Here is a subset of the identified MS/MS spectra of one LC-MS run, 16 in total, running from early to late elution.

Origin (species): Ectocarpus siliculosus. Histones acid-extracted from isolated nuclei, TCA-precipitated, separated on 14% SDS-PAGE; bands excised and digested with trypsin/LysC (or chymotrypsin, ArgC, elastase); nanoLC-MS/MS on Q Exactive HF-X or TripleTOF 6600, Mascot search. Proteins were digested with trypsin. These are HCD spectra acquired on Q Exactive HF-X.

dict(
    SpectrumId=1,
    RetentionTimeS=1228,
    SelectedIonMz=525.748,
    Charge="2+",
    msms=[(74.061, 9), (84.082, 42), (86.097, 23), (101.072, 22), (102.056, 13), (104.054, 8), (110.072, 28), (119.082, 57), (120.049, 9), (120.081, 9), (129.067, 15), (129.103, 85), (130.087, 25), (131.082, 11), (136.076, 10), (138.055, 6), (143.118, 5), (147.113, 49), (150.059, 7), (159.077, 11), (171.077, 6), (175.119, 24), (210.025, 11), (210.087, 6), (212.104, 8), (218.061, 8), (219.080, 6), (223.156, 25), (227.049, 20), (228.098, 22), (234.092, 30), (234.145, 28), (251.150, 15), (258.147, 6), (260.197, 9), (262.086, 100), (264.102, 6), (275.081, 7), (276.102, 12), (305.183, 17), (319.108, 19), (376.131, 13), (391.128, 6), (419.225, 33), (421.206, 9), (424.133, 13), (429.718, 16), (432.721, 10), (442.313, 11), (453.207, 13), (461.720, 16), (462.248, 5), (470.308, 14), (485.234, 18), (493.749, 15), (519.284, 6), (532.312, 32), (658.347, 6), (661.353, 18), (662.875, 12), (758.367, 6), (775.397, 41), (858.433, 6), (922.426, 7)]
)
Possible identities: {"GAM[Oxidation]NEINASK": 0.99}
Order not fixed by the main ion series: G1-A2
Identified fragments:
immonium K-NH3: 84.082
immonium L/I: 86.097
a2: 101.072
immonium E: 102.056
immonium M: 104.054
b2: 129.067
y1-H2O: 129.103
y1-NH3: 130.087
y1: 147.113
b3-CH4SO: 212.104
y2: 234.145
y5-NH3^2: 258.147
b3: 276.102
y3: 305.183
int. M[Oxidation]NE: 391.128
y4: 419.225
y8-CH4SO^2: 429.718
y8-NH3^2: 453.207
y8^2: 461.720
prec-CH4SO^2: 493.749
y5: 532.312
y6: 661.353
y7-NH3: 758.367
y7: 775.397
y8-CH4SO: 858.433
y8: 922.426

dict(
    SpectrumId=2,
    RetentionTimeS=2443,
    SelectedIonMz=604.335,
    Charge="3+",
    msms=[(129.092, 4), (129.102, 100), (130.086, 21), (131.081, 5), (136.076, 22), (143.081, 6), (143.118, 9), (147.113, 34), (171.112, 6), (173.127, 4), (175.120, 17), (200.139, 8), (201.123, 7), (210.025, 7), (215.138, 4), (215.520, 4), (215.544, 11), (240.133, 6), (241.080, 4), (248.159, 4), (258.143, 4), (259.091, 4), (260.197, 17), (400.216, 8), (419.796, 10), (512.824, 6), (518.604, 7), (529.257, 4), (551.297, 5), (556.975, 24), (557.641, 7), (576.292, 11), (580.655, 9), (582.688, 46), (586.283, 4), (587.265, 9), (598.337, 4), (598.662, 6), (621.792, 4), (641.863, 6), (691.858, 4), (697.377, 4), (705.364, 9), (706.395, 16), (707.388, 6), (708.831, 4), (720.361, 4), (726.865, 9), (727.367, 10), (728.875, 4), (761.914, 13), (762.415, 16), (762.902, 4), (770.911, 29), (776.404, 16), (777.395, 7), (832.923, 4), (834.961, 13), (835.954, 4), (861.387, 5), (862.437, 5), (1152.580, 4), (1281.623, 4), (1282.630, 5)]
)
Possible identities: {"AAKEEEEGEIRPLVLK": 0.99}
Order not fixed by the main ion series: G8-E9, I10-R11, P12-L13
Identified fragments:
y1-H2O: 129.102
y1-NH3: 130.086
b2: 143.081
y1: 147.113
y2: 260.197
b4: 400.216
y7^2: 419.796
y9^2: 512.824
b5: 529.257
y14^3: 556.975
y15^3: 580.655
prec-H2O^3: 598.337
prec-NH3^3: 598.662
b11^2: 621.792
y11^2: 641.863
y12-H2O^2: 697.377
y12^2: 706.395
b13^2: 726.865
b13^2 13C: 727.367
y13-H2O^2: 761.914
y13-NH3^2: 762.415
y13^2: 770.911
b14^2: 776.404
y14^2: 834.961

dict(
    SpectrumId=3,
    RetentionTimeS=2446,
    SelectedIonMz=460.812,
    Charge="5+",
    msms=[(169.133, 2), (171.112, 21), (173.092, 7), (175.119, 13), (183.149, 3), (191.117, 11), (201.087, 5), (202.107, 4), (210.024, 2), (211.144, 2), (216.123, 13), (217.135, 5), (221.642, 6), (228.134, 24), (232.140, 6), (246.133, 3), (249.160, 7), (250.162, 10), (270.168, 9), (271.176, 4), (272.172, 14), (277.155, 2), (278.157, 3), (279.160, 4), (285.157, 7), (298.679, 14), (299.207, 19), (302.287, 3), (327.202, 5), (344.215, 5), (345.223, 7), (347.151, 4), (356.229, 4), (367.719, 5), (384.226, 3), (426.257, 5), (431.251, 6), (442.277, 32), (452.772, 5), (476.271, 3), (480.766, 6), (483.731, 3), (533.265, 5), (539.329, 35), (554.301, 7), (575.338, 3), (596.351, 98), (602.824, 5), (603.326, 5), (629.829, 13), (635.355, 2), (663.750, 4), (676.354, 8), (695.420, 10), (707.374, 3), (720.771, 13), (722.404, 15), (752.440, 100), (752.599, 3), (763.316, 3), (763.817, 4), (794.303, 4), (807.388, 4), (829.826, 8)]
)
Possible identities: {"AFGDDHDDRRDEDNLSPLGR": 0.90}
Order not fixed by the main ion series: A1-N14, L15-S16
Identified fragments:
y1: 175.119
a2: 191.117
y4^2: 221.642
y2: 232.140
y3: 345.223
y4: 442.277
b14^2: 829.826
Probably co-isolated: AVGVGPGIPR (2+), giving b2 171.112, b3 228.134, y2 272.172, b4 327.202, b5 384.226, y5 539.329, y6 596.351, y7 695.420, y8 752.440

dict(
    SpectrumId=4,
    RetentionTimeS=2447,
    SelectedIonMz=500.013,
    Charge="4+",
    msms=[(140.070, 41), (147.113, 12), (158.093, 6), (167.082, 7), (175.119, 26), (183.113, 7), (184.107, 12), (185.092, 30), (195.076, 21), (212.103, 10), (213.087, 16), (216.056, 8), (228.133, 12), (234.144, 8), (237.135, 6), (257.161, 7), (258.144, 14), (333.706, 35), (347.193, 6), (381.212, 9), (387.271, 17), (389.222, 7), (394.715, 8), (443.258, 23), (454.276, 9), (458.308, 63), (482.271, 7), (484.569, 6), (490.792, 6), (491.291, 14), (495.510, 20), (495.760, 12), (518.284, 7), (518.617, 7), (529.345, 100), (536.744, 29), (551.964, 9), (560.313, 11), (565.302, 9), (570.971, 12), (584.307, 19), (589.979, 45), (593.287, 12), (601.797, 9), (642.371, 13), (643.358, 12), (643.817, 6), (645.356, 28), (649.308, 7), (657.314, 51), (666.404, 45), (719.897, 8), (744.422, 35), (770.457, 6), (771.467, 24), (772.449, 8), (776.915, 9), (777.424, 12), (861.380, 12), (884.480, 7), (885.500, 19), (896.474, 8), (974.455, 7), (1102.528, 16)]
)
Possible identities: {"QTGGTNYRPDLQHAALVR": 0.99}
Order not fixed by the main ion series: Q1-T2, Y7-R8, P9-D10, L11-Q12, L16-V17
Identified fragments:
y1-NH3: 158.093
y1: 175.119
b2-H2O: 212.103
b2-NH3: 213.087
y2-NH3: 257.161
y6^2: 333.706
y3: 387.271
y7-NH3^2: 389.222
y8^2: 454.276
y4: 458.308
int. RPDL: 482.271
prec-H2O^4: 495.510
prec-NH3^4: 495.760
y13^3: 518.284
y13^3 13C: 518.617
y5: 529.345
b10-H2O^2: 536.744
y14^3: 551.964
y10^2: 560.313
y15^3: 570.971
y16^3: 589.979
b11-H2O^2: 593.287
b12-H2O^2: 657.314
y6: 666.404
y12^2: 719.897
y13^2: 776.915
b8-NH3: 861.380

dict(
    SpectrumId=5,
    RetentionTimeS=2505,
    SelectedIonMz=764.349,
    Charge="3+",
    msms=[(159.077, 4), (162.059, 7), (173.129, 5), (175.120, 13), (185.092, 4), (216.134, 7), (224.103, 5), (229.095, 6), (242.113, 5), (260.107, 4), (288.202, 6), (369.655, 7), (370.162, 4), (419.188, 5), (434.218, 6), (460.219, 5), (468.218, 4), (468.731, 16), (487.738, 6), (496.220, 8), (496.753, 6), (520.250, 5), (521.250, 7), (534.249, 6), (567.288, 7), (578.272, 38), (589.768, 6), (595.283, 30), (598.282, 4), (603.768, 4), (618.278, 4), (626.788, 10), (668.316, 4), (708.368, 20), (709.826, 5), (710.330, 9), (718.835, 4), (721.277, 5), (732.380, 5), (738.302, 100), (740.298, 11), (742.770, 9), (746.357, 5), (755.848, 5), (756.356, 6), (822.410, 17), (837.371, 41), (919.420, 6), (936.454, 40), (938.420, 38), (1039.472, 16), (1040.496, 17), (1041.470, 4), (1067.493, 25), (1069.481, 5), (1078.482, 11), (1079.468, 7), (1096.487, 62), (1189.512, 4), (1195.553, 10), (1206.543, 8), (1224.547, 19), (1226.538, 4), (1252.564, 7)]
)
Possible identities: {"ASAEHVINNMQGTTVC[Carbamidomethyl]GSC[Carbamidomethyl]VR": 0.99}
Order not fixed by the main ion series: A1-S2, A3-H5, C19-V20
Identified fragments:
b2: 159.077
y1: 175.120
int. NN: 229.095
int. MQ: 260.107
y6^2: 369.655
y7^2: 419.188
y3: 434.218
b9-NH3^2: 460.219
a5: 468.218
b9^2: 468.731
b5: 496.220
y4: 521.250
b10^2: 534.249
a6: 567.288
y5: 578.272
b11-NH3^2: 589.768
b6: 595.283
b11^2: 598.282
y11-H2O^2: 603.768
b12-NH3^2: 618.278
b12^2: 626.788
b13-H2O^2: 668.316
b7: 708.368
b14-H2O^2: 718.835
y6-NH3: 721.277
y6: 738.302
b8: 822.410
y7: 837.371
b9-NH3: 919.420
b9: 936.454
y8: 938.420
y9: 1039.472
b10: 1067.493
y10-H2O: 1078.482
y10-NH3: 1079.468
y10: 1096.487
b11: 1195.553
y11-H2O: 1206.543
y11: 1224.547
b12: 1252.564

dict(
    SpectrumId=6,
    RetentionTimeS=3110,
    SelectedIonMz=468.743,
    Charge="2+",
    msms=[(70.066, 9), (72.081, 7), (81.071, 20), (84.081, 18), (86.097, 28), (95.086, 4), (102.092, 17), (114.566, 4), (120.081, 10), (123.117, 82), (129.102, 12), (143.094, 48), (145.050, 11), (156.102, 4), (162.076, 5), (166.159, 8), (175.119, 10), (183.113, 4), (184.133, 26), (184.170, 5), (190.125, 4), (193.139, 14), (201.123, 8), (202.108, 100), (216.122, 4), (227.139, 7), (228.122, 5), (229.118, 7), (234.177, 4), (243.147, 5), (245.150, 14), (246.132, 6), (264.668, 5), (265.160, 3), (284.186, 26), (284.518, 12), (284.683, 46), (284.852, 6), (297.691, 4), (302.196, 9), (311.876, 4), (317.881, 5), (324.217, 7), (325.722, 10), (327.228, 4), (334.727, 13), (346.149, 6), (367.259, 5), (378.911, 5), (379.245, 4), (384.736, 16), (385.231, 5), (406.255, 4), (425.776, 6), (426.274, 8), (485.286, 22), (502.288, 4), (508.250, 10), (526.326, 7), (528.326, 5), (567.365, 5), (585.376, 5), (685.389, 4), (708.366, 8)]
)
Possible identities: {"LDSLFADR": 0.90}
Order not fixed by the main ion series: L1-D2, S3-L4, F5-D7
Identified fragments:
immonium L/I: 86.097
immonium F: 120.081
y1: 175.119
a2: 201.123
b2: 229.118
y4: 508.250
y6: 708.366

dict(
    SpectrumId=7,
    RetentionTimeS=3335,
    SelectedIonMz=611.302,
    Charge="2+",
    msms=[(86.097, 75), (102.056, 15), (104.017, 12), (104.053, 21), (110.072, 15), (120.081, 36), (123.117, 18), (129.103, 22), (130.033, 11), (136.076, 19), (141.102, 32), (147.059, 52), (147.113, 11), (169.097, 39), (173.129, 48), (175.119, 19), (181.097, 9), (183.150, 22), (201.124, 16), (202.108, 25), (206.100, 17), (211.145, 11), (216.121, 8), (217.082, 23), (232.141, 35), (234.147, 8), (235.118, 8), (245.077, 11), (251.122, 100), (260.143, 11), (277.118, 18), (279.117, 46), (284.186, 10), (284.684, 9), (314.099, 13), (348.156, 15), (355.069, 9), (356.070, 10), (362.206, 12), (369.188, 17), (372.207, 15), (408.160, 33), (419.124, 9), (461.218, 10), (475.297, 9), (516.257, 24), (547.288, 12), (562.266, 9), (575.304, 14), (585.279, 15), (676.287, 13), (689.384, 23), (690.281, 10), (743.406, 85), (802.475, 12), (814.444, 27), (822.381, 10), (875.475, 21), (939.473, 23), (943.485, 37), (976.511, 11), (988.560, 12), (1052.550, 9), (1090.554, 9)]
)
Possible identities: {"MFEAPVTVDGR": 0.99}
Order not fixed by the main ion series: P5-V6, T7-D9
Identified fragments:
immonium E: 102.056
immonium M: 104.053
immonium F: 120.081
y1: 175.119
y2: 232.141
a2: 251.122
b2: 279.117
int. FEA: 348.156
y7^2: 372.207
b3: 408.160
y5: 547.288
y7: 743.406
y8: 814.444
y9: 943.485
y10: 1090.554

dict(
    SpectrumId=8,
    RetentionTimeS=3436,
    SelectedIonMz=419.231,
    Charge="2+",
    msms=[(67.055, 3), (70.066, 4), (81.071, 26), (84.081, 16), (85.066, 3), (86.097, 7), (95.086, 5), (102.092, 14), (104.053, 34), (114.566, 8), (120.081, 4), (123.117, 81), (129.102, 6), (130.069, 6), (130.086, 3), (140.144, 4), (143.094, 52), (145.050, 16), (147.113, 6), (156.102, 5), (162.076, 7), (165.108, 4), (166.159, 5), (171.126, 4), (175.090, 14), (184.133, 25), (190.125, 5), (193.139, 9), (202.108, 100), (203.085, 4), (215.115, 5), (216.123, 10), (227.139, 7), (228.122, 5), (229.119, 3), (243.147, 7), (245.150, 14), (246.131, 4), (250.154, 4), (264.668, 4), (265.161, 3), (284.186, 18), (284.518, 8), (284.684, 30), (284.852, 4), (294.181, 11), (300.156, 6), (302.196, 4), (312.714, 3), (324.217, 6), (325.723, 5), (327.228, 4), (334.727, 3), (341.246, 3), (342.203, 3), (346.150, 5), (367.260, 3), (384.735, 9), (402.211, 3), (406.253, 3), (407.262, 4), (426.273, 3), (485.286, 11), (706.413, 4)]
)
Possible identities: {"MADILFK": 0.90}
Order not fixed by the main ion series: D3-I4
Identified fragments:
immonium K-NH3: 84.081
immonium L/I: 86.097
immonium M: 104.053
immonium F: 120.081
y1-H2O: 129.102
y1-NH3: 130.086
y1: 147.113
a2: 175.090
b2: 203.085
y2: 294.181
y3: 407.262
y6: 706.413

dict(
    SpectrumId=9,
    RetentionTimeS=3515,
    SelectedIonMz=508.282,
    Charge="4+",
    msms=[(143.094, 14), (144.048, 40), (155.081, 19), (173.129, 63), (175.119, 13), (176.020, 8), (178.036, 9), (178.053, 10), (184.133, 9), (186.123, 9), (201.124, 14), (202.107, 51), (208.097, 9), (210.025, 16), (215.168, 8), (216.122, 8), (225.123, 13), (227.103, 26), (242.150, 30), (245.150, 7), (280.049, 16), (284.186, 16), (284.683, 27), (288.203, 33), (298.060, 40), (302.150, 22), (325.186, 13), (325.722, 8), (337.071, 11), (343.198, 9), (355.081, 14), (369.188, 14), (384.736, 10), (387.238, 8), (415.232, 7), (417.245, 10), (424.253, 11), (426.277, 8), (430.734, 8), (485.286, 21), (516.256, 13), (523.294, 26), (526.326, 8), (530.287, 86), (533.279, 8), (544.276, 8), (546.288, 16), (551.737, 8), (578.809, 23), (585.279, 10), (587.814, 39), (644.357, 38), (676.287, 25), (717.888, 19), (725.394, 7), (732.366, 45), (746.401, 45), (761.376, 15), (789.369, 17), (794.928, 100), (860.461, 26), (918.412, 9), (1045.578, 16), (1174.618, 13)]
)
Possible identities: {"LQTVPGFIEGKKWEEIR": 0.99}
Order not fixed by the main ion series: L1-Q2, G10-K11
Identified fragments:
int. PG: 155.081
int. TV-CO: 173.129
y1: 175.119
int. GK: 186.123
int. TV: 201.124
b2-NH3: 225.123
b2: 242.150
y2: 288.203
int. PGF: 302.150
b3-H2O: 325.186
b3: 343.198
int. PGFI: 415.232
y3: 417.245
b4-H2O: 424.253
y6^2: 430.734
y8^2: 523.294
y13^3: 530.287
int. PGFIE: 544.276
y4: 546.288
y9-H2O^2: 578.809
y9^2: 587.814
y10^2: 644.357
y11^2: 717.888
b7-H2O: 725.394
y5: 732.366
y12^2: 746.401
y13^2: 794.928
y6: 860.461
y8: 1045.578
y9: 1174.618

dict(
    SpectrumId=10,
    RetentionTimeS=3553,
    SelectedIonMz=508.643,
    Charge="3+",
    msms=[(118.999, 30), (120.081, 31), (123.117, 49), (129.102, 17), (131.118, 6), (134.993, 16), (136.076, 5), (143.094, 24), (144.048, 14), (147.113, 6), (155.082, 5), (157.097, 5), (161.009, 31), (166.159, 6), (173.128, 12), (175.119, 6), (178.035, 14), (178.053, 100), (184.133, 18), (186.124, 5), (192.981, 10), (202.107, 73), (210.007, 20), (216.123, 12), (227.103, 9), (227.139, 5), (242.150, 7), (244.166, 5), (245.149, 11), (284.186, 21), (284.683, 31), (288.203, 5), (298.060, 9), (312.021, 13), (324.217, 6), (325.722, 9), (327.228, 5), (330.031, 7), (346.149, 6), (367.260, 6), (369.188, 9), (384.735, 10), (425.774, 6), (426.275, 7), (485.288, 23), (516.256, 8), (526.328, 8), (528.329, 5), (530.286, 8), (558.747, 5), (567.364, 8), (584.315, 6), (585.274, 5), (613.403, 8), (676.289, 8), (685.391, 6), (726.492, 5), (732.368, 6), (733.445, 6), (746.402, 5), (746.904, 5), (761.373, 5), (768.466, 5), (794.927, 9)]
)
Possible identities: {"VGNVDVTLILQKPK": 0.90}
Order not fixed by the main ion series: V1-G2, N3-L8, L10-K12
Identified fragments:
a2: 129.102
y1: 147.113
b2: 157.097
y2-NH3: 227.139
y4-NH3^2: 242.150
y2: 244.166
y5: 613.403
y6: 726.492

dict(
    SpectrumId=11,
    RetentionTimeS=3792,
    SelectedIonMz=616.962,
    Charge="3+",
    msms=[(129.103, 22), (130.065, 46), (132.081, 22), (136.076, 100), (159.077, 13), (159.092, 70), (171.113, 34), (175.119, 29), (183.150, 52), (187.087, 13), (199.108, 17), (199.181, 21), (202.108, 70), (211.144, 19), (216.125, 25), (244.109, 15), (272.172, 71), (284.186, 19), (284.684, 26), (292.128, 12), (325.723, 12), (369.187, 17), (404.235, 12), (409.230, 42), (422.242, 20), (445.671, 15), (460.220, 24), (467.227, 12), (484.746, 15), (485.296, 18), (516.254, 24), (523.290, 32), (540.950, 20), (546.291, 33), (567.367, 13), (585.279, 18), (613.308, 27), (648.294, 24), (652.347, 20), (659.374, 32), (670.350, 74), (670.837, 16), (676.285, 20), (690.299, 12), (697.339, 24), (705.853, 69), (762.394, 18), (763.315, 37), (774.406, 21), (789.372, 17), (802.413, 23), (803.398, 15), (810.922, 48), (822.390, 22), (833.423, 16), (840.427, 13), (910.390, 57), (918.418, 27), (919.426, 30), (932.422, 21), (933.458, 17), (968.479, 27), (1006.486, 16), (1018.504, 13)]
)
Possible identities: {"QVLNGVNDVFDEDTQR": 0.90}
Order not fixed by the main ion series: Q1-D8, E12-Q15
Identified fragments:
y1: 175.119
y5: 648.294
y6: 763.315
b8: 840.427
y7: 910.390
Probably co-isolated: TPPAGVFYQGWSATPIANGSLGHDIHHPR (5+), giving b2 199.108, y2 272.172, y3 409.230, b6 523.290, y4 546.291, y5 659.374, b8 833.423, y8 968.479, b10 1018.504

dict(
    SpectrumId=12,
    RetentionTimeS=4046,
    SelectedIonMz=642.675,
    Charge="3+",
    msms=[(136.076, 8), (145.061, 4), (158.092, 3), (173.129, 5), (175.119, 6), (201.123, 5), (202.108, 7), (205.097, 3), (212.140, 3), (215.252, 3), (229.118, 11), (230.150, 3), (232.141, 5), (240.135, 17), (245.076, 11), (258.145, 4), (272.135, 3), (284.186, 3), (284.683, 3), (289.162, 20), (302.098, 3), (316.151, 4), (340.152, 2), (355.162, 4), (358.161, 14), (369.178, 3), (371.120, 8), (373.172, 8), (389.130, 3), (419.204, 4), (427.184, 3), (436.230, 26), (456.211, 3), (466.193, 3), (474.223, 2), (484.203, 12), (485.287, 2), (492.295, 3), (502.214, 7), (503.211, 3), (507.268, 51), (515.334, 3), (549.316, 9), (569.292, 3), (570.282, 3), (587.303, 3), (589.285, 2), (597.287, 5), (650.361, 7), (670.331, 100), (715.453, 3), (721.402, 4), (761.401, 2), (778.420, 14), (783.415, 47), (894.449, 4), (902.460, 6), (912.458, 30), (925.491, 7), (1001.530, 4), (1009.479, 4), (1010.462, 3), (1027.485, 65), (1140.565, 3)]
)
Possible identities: {"SSVNDKTVAVFGATGFLGR": 0.90}
Order not fixed by the main ion series: S1-D5, K6-A9, F16-L17
Identified fragments:
y1-NH3: 158.092
y1: 175.119
y2: 232.141
y4: 492.295
b5: 503.211
y5: 549.316
y6: 650.361
y7: 721.402
y8-NH3: 761.401
y8: 778.420
b9: 902.460
y9: 925.491
b10: 1001.530

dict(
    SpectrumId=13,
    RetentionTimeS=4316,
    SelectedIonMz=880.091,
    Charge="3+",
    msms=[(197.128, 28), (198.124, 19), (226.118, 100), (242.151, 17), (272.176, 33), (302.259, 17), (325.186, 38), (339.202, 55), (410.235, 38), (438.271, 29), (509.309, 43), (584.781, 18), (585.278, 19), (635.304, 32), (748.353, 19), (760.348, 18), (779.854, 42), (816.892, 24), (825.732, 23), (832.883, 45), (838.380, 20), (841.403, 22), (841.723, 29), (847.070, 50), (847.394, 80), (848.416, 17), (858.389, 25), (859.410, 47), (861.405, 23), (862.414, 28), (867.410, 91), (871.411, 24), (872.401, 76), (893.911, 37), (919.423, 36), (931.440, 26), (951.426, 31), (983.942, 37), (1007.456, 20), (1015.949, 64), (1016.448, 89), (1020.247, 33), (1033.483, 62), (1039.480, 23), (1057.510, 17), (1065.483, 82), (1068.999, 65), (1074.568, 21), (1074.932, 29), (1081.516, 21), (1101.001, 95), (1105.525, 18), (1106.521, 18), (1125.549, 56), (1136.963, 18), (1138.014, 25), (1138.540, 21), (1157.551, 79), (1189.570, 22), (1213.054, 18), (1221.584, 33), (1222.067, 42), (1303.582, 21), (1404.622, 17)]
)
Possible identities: {"VPQLAVEDLDFQDESGRGGM[Oxidation]GFVR": 0.90}
Order not fixed by the main ion series: L9-D10, F11-D13, E14-R24
Identified fragments:
b2: 197.128
b3: 325.186
int. PQL: 339.202
b4: 438.271
b5: 509.309
y11^2: 584.781
y11^2 13C: 585.278
y14^2: 779.854
y23^3: 847.070
y16^2: 893.911
y17-CH4SO^2: 919.423
y17^2: 951.426
y18^2: 1015.949
y18^2 13C: 1016.448
y19-CH4SO^2: 1033.483
y19^2: 1065.483
y20-CH4SO^2: 1068.999
y20^2: 1101.001
y21-CH4SO^2: 1125.549
y21^2: 1157.551
y22-NH3^2: 1213.054

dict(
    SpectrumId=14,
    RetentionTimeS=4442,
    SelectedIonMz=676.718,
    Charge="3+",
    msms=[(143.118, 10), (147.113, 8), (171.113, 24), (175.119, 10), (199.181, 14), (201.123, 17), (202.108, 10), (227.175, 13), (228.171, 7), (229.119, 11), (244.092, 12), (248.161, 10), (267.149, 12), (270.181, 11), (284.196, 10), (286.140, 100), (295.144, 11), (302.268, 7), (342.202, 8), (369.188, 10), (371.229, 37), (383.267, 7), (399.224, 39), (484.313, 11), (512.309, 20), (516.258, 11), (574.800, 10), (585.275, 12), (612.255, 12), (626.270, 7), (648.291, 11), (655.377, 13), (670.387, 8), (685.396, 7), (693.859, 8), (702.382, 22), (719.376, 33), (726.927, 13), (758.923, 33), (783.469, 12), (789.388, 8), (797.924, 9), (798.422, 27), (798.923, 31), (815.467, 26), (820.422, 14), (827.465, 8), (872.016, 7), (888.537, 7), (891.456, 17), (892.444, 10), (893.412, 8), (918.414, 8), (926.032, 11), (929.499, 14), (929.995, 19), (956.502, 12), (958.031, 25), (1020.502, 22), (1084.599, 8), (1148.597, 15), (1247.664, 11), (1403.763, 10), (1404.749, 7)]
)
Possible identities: {"LGDIIIGVVKEATPNM[Oxidation]LTK": 0.99}
Order not fixed by the main ion series: G7-V8, P14-L17
Identified fragments:
a2: 143.118
y1: 147.113
b2: 171.113
int. II-CO: 199.181
int. DI-CO: 201.123
int. II: 227.175
int. VK: 228.171
int. DI: 229.119
y2: 248.161
int. IGV: 270.181
int. IIG: 284.196
b3: 286.140
int. DII: 342.202
a4: 371.229
int. IIGV: 383.267
b4: 399.224
a5: 484.313
b5: 512.309
y10^2: 574.800
y6-CH4SO: 655.377
y13^2: 702.382
y6: 719.376
y14-CH4SO^2: 726.927
y14^2: 758.923
y15-CH4SO^2: 783.469
y15^2: 815.467
y7: 820.422
y8-CH4SO: 827.465
y16^2: 872.016
y8: 891.456
y18-CH4SO^2: 926.032
y9-CH4SO: 956.502
y18^2: 958.031
y9: 1020.502
y10-CH4SO: 1084.599
y10: 1148.597
y11: 1247.664
y13: 1403.763

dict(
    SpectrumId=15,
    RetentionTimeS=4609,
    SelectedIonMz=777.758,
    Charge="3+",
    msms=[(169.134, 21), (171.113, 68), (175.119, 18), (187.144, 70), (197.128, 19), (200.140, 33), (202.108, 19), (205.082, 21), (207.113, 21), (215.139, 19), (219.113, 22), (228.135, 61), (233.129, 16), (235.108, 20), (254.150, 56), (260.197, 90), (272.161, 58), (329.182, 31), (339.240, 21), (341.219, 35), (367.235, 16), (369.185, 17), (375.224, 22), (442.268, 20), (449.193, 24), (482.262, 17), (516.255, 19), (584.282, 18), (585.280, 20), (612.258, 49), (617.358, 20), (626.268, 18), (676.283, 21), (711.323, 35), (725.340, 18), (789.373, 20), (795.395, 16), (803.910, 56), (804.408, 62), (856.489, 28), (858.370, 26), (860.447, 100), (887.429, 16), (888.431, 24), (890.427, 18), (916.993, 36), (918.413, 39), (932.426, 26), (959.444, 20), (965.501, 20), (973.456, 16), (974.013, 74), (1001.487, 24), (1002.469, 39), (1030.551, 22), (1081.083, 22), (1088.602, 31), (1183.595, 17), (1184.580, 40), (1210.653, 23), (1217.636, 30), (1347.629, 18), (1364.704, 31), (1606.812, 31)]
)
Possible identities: {"VATINLINQFESQQKELDLK": 0.99}
Order not fixed by the main ion series: V1-A2, N8-Q9, S12-K15, E16-L17, L19-K20
Identified fragments:
b2: 171.113
int. TI-CO: 187.144
int. TI-H2O: 197.128
int. IN-CO: 200.140
int. TI: 215.139
int. IN: 228.135
b3-H2O: 254.150
y2: 260.197
b3: 272.161
int. TIN: 329.182
int. INL: 341.219
b4-H2O: 367.235
y3: 375.224
int. TINL: 442.268
b5-NH3: 482.262
y5: 617.358
y13-NH3^2: 795.395
y13^2: 803.910
y13^2 13C: 804.408
y7-NH3: 856.489
y14^2: 860.447
y15^2: 916.993
y16-NH3^2: 965.501
y16^2: 974.013
y17^2: 1030.551
y18^2: 1081.083
y9: 1088.602
y10: 1217.636
y11: 1364.704
y13: 1606.812

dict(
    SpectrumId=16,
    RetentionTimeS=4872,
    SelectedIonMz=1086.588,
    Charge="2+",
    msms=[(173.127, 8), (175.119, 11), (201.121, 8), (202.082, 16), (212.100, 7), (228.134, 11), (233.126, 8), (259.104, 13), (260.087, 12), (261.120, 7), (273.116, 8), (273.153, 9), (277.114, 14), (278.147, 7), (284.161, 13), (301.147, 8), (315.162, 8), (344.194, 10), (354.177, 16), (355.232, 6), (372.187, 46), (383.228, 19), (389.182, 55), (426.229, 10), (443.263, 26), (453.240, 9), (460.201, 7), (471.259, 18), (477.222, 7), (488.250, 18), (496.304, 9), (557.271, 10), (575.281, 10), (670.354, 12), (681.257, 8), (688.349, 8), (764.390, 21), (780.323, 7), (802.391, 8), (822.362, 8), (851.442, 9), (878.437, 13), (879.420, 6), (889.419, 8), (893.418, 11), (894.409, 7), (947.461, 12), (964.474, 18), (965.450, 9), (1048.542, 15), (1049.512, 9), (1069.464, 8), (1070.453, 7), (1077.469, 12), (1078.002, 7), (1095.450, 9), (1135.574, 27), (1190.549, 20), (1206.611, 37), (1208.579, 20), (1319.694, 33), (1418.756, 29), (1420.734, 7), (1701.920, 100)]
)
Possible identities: {"AVSGGVPSVVIASGLNPYSIER": 0.98}
Order not fixed by the main ion series: A1-G4, P7-V9, G14-L15, P17-E21
Identified fragments:
y1: 175.119
int. SGG: 202.082
int. LN: 228.134
int. VPS: 284.161
b4: 315.162
a5: 344.194
b5-H2O: 354.177
b5: 372.187
int. VPSV: 383.228
a6: 443.263
b6-H2O: 453.240
b6: 471.259
int. LNPY: 488.250
y6: 764.390
y7: 878.437
y9: 1048.542
y10: 1135.574
y11: 1206.611
y12: 1319.694
y13: 1418.756
y16: 1701.920